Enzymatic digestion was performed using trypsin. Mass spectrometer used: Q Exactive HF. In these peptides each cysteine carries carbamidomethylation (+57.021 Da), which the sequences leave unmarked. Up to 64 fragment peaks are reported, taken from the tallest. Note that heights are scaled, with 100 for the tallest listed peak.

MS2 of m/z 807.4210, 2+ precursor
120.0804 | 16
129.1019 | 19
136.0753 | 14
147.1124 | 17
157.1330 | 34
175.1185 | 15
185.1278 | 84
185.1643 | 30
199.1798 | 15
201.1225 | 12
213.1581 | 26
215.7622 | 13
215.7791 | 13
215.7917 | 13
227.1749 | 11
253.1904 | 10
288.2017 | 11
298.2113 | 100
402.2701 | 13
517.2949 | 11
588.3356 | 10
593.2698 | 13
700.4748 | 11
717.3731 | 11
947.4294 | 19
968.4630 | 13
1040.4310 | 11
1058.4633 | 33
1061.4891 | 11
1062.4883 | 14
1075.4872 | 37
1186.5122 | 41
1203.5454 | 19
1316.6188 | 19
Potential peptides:
- ALLLQQDDEADAALK (firm, 99%)
Modifications: none
Elemental formula: C69H116N18O26
Monoisotopic mass: 1612.8308 Da
Error: -2.1 ppm
Cleavages seen: 10 of 14
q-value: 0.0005
Order taken from the database: A1-L2, A12-L14
Ion assignments:
- y1, 147.1124
- y4, 402.2701
- y5, 517.2949
- y6, 588.3356
- y7, 717.3731
- y9, 947.4294
- y10, 1075.4872
- y11, 1203.5454
- y12, 1316.6188
- b2, 185.1278
- b3, 298.2113
- y1-18, 129.1019
- y10-17, 1058.4633
- y11-17, 1186.5122
- y11-18(2+), 593.2698
- a2, 157.1330
- int LL-28, 199.1798
- int LL, 227.1749